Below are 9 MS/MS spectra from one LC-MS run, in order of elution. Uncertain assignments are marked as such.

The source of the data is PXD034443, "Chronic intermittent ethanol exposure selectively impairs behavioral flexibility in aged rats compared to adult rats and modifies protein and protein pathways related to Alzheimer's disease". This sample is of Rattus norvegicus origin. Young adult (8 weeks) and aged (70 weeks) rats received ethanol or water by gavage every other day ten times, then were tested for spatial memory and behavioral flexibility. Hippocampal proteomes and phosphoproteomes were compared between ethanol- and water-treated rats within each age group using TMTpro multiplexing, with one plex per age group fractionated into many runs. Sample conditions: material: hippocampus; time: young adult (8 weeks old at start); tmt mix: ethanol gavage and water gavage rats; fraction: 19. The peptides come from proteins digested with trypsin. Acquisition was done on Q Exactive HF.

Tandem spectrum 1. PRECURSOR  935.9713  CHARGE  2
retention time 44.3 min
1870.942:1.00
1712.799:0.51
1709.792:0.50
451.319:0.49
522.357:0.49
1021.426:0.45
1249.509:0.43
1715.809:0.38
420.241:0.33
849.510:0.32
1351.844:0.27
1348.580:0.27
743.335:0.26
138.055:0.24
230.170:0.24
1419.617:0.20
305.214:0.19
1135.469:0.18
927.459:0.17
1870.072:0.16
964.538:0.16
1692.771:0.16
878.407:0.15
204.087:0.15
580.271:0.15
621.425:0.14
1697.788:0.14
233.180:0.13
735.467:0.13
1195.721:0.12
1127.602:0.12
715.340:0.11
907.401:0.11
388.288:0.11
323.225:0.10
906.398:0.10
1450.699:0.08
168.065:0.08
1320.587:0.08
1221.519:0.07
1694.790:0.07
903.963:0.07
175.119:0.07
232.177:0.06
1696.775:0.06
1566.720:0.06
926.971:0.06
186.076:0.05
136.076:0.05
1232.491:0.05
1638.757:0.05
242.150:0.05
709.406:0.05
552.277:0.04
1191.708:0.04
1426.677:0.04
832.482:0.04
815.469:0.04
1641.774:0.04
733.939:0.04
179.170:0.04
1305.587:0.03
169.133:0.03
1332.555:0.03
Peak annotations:
451.32 y1
522.36 y2
1021.43 b5
1249.51 b7
420.24 b1
849.51 y5
1348.58 b8
743.34 b3
1419.62 b9
305.21 cleaved tag
1135.47 b6
964.54 y6
878.41 a4
580.27 b2
621.43 y3
735.47 y4
1127.60 y7
715.34 a3
907.40 b4 iso1
906.40 b4
1450.70 y9
1320.59 a8
1221.52 a7
136.08 imm(Y)
1232.49 b7-NH3
552.28 a2
832.48 y5-NH3
Matches:
  (+304.21)-DC(+57.02)YYDNNVAK(+304.21) with an M+1 precursor, very high
Monoisotopic mass: 1868.9224 Da; Order not shown by the fragments: none

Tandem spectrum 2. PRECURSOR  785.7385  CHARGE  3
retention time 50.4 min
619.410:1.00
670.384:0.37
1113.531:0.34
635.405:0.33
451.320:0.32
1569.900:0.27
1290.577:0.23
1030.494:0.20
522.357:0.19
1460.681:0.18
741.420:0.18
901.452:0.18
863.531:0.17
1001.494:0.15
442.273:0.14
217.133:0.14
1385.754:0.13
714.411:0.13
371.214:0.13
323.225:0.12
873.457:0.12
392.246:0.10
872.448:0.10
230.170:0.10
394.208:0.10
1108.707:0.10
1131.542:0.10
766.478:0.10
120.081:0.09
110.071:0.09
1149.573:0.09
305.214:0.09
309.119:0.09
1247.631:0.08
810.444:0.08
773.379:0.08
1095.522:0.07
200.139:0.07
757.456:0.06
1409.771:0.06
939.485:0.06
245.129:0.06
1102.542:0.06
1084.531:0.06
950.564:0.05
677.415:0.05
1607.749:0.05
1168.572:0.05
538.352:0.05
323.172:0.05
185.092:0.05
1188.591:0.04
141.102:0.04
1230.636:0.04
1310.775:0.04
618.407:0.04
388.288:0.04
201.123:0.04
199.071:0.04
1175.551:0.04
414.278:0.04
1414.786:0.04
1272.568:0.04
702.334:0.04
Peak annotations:
619.41 y3
451.32 y1
522.36 y2
863.53 y5
1001.49 b10
872.45 b9
766.48 y4
120.08 imm(F)
305.21 cleaved tag
773.38 b8
1102.54 b11
1084.53 b11-H2O
950.56 y6
201.12 b2
Matches:
  VTGGQTTQVETSSESPFPAK(+304.21), very high
Monoisotopic mass: 2354.1926 Da; Precursor error: +0.4 ppm; Order not shown by the fragments: V1-T2, G3-Q8, S12-E14

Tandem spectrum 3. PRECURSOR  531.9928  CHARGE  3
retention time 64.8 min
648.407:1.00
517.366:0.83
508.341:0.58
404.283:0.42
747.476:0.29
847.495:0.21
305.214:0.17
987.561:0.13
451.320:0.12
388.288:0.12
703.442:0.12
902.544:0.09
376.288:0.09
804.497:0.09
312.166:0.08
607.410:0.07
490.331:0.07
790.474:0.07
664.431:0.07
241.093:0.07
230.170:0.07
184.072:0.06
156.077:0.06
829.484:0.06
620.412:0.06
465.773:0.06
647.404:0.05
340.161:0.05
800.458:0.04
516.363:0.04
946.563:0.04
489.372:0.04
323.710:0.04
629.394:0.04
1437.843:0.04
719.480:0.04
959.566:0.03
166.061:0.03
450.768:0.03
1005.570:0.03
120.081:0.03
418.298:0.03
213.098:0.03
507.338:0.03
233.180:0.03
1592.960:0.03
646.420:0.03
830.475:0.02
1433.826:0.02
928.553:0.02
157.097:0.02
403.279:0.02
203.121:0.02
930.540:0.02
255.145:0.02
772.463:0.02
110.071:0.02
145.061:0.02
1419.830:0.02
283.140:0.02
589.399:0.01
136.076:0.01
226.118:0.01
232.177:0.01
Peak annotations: no ion series assigned
Matches: no confident match

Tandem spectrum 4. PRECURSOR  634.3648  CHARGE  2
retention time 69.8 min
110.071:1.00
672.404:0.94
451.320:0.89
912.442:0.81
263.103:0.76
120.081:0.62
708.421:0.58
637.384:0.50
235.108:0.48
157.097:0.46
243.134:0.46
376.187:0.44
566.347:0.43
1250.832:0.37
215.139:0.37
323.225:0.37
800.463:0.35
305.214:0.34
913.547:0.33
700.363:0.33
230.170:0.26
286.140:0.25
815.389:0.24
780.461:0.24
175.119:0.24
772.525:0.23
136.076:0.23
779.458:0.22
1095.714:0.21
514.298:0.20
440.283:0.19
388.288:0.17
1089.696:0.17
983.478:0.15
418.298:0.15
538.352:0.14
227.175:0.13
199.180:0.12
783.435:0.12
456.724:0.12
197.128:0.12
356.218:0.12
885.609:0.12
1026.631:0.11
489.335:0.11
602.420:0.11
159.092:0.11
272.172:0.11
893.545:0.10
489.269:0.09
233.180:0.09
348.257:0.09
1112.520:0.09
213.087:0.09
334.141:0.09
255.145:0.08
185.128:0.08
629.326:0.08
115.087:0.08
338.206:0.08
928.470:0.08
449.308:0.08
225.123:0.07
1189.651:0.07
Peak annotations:
451.32 y1
263.10 b2
120.08 imm(F)
708.42 y4
637.38 y3
235.11 a2
376.19 b3
566.35 y2
305.21 cleaved tag
779.46 y5
489.27 b4
Matches:
  DFILAAADK(+304.21), very high
Monoisotopic mass: 1266.7144 Da; Precursor error: +0.5 ppm; Order not shown by the fragments: D1-F2

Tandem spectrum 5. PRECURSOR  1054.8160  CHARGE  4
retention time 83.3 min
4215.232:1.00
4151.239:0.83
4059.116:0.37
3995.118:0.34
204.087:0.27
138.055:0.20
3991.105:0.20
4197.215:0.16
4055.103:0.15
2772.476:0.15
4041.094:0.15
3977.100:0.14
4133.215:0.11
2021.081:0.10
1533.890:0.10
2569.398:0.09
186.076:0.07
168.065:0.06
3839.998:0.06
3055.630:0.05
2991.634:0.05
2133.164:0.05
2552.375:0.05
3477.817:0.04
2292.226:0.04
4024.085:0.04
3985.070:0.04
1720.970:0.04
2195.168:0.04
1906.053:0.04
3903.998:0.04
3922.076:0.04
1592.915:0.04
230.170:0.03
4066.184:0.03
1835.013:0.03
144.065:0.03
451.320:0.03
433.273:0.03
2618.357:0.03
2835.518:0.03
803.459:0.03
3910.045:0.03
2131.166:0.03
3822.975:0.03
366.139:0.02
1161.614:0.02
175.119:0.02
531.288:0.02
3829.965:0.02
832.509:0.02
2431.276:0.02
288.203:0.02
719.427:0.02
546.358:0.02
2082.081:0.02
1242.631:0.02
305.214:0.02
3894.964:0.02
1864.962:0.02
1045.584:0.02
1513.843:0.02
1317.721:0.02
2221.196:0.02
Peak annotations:
4215.23 precursor
4041.09 b27
2021.08 b12
1533.89 y10
3055.63 y21
2991.63 y21-CH4SO
3477.82 y25-CH4SO
2292.23 b15
4024.09 b27-NH3
1720.97 b9
2195.17 y16
1906.05 b11
1592.92 b8
1835.01 b10
433.27 b1
2618.36 b18-CH4SO
803.46 b4
3910.05 b26-H2O
2131.17 y16-CH4SO
175.12 y1
531.29 y4
2431.28 y19-CH4SO
288.20 y2
546.36 b2
2082.08 y15
305.21 cleaved tag
1045.58 b6
2221.20 b14
Matches:
  (+304.21)-QLQELEDK(+304.21)QNADISAM(+15.99)QDTINK(+304.21)LENELR with an M+1 precursor, very high
Monoisotopic mass: 4214.2311 Da; Order not shown by the fragments: Q3-E4, L5-E6, M16-D18, T19-E24, N25-E26

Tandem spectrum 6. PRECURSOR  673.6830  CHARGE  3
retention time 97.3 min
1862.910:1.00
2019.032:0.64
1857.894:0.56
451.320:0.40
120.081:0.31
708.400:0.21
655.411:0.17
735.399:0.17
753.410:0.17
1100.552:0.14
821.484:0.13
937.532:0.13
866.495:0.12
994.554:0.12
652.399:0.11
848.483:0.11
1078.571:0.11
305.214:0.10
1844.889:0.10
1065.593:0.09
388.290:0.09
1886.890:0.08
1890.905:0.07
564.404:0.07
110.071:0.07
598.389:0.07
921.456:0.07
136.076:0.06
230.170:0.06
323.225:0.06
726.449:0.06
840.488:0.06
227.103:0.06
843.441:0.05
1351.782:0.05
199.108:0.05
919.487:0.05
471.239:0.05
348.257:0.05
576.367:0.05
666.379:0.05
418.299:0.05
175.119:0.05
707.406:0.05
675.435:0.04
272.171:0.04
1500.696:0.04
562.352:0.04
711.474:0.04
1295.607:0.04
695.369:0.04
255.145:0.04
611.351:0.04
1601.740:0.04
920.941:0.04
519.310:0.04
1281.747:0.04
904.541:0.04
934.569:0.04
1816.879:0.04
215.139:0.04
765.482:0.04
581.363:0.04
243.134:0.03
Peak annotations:
2019.03 precursor
120.08 imm(F)
1078.57 y9
305.21 cleaved tag
576.37 b3
418.30 b1
175.12 y1
707.41 b4
272.17 y2
1500.70 y13
1295.61 y11-NH3
255.15 y2-NH3
1601.74 y14
Matches:
  (+304.21)-LTGMPDLTLSFMNPR, carrying a sodium ion in place of a proton (+21.982 Da) at an undetermined site, low

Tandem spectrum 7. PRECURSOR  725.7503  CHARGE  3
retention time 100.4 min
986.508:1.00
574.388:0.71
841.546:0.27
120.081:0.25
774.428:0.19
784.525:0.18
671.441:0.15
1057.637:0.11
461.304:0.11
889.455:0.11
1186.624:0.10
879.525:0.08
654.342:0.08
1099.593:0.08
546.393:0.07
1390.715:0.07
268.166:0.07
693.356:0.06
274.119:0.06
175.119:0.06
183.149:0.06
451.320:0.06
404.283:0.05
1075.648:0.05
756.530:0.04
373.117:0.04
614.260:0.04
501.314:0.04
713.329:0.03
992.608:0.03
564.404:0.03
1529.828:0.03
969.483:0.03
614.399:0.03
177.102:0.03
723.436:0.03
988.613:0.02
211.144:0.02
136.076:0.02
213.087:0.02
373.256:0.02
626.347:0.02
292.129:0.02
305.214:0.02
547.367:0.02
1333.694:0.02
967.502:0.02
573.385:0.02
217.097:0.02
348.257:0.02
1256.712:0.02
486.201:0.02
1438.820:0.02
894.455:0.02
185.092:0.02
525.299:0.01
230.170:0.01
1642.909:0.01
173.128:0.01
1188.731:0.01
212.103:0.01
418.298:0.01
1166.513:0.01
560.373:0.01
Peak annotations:
986.51 y8
574.39 b3
841.55 b6
120.08 imm(F)
774.43 y6
784.53 b5
671.44 b4
1057.64 b8-H2O
461.30 b2
889.46 y7
1186.62 y10
1099.59 y9
546.39 a3
1390.72 y12
268.17 internal GLP
274.12 internal GFS-H2O
175.12 y1
183.15 internal LP-CO
404.28 b1
1075.65 b8
756.53 a5
373.12 internal PDC(+57.02)
614.26 internal PDC(+57.02)LQ
501.31 y4
713.33 internal PDC(+57.02)LQV
969.48 y8-NH3
614.40 y5
988.61 b7
211.14 internal LP
213.09 internal PD
373.26 y3
292.13 internal GFS
305.21 cleaved tag
1333.69 y11
486.20 internal LPDC(+57.02)
185.09 internal PD-CO
1188.73 b9
Matches:
  (+304.21)-VGLPIGFSLPDC(+57.02)LQVVR with an M+1 precursor, very high
Monoisotopic mass: 2173.2254 Da; Order not shown by the fragments: none

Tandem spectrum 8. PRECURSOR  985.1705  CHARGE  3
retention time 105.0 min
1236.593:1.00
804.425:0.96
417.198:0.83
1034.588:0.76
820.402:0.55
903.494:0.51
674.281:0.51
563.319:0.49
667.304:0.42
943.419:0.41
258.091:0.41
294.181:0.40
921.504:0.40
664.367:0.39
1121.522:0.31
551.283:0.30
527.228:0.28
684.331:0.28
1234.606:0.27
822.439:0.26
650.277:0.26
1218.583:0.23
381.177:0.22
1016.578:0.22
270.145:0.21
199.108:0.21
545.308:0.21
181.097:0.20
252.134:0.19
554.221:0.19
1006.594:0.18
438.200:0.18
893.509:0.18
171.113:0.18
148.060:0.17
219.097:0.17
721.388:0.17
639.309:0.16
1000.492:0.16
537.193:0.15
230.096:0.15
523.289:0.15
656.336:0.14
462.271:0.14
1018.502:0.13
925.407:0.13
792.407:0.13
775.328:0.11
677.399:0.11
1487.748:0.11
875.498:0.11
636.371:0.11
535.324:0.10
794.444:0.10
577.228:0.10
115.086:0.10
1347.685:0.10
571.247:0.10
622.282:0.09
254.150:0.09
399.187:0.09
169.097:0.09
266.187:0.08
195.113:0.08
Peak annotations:
1236.59 y12
417.20 y4
674.28 y6
563.32 internal PPVPAT
667.30 b7-NH3
943.42 y9
294.18 internal PPV
1121.52 b12
551.28 internal PPGEGL
527.23 internal PATPC(+57.02)
684.33 b7
1234.61 b13
1218.58 y12-H2O
381.18 internal PPGE
270.15 internal PAT
252.13 internal PPG
554.22 b6-NH3
438.20 internal PPGEG
148.06 y1
219.10 y2
656.34 a7
462.27 internal PPVPA
925.41 y9-H2O
775.33 y7
1487.75 b16-H2O
577.23 y5
1347.69 b14
571.25 b6
399.19 y4-H2O
Matches:
  LNDNGGLPPGEGLLGTVLPPVPATPC(+57.02)PTAE, high
Monoisotopic mass: 2952.4903 Da; Precursor error: -0.2 ppm; Order not shown by the fragments: L1-G6, P8-G12, G15-L18, P19-V21, P22-A23, P27-T28

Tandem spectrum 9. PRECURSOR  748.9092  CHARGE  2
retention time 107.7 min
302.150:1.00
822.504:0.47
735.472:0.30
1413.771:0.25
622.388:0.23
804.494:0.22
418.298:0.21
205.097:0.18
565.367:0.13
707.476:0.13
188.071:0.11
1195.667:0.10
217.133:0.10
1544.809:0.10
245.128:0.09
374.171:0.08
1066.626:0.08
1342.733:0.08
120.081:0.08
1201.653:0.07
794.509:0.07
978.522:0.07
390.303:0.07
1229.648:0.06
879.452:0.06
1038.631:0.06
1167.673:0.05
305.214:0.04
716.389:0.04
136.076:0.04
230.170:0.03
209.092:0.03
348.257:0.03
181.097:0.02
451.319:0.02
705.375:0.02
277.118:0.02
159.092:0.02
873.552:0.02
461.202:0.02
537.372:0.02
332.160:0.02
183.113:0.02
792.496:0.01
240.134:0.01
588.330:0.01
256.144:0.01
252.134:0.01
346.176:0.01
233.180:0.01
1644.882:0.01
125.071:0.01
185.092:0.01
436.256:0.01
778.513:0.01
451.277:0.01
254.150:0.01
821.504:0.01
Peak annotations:
302.15 y2
822.50 b5
735.47 b4
622.39 b3
804.49 b5-H2O
418.30 b1
205.10 y1
565.37 b2
707.48 a4
1195.67 b8
217.13 internal PF-CO
245.13 internal PF
374.17 internal PFE
1066.63 b7
120.08 imm(F)
794.51 a5
390.30 a1
1038.63 a7
1167.67 a8
305.21 cleaved tag
277.12 internal FE
159.09 imm(W)
461.20 internal SPFE
537.37 a2
332.16 internal SPF
185.09 internal SP
Matches:
  (+304.21)-LFGLSPFEPW, very high
Monoisotopic mass: 1495.8036 Da; Precursor error: +0.2 ppm; Cleavage: one end was not made by the enzyme; Order not shown by the fragments: P6-F7